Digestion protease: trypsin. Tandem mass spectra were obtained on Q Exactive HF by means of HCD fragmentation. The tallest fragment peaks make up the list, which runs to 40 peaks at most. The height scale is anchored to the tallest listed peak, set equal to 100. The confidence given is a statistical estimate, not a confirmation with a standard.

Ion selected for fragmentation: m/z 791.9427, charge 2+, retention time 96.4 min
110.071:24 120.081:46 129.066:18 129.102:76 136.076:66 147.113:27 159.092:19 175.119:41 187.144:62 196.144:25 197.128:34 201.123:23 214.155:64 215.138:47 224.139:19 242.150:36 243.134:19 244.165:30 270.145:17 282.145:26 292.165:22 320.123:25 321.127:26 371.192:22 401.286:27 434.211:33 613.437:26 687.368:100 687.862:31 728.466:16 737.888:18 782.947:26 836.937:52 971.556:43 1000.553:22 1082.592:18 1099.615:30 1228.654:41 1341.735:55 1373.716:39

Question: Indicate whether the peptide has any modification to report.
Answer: Negative.

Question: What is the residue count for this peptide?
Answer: Length: 13 residues.

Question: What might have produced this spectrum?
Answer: QILEQNEDLVIIR (confidence 0.99)

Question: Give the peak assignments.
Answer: 175.119 y1, 214.155 a2, 224.139 b2-H2O, 242.150 b2, 371.192 LEQ internal, 401.286 y3, 613.437 y5, 728.466 y6, 971.556 y8, 1082.592 y9-NH3, 1099.615 y9, 1228.654 y10, 1341.735 y11

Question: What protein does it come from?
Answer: C2H2-type domain-containing protein (GEV33_012963, A0A8J6H150), residues 1694 to 1706.